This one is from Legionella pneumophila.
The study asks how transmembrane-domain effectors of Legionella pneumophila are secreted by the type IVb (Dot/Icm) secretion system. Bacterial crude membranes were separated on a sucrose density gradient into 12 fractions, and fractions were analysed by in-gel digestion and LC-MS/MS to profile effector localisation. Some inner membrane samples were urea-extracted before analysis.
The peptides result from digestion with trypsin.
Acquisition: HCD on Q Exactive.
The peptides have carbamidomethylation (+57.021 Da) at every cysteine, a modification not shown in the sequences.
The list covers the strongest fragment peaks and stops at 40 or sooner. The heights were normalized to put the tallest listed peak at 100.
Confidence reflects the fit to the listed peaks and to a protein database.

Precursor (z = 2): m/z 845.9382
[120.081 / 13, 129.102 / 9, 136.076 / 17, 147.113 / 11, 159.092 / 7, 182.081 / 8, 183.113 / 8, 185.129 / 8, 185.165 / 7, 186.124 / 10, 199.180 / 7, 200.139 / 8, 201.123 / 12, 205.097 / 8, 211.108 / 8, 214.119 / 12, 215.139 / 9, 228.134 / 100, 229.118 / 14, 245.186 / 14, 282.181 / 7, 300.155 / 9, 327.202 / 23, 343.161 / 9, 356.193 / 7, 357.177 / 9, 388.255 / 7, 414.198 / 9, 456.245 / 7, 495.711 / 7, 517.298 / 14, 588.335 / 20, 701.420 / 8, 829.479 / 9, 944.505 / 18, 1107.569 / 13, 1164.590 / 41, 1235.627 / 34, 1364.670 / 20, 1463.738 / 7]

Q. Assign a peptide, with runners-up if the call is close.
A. INVEAGYDQLAEQIK (confident)

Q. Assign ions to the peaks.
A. 129.102 y1-H2O, 136.076 Y immonium, 147.113 y1, 185.129 internal LA, 186.124 internal NV-CO, 200.139 a2, 201.123 internal VE-CO, 211.108 b2-NH3, 214.119 internal NV, 228.134 b2, 229.118 internal VE, 300.155 internal VEA, 327.202 b3, 343.161 internal NVE, 357.177 internal DQL, 388.255 y3, 414.198 internal NVEA, 456.245 b4, 517.298 y4, 588.335 y5, 701.420 y6, 829.479 y7, 944.505 y8, 1107.569 y9, 1164.590 y10, 1235.627 y11, 1364.670 y12, 1463.738 y13

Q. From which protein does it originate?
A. Protein tyrosine phosphatase (C3928_04755, A0A2S6F1M7), residues 213 to 227; it is shared, with other genes numbering 3.

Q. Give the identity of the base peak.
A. It is b2 at m/z 228.134: the first 2 residues (IN), charge 1+.

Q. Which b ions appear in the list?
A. b2, b3 and b4.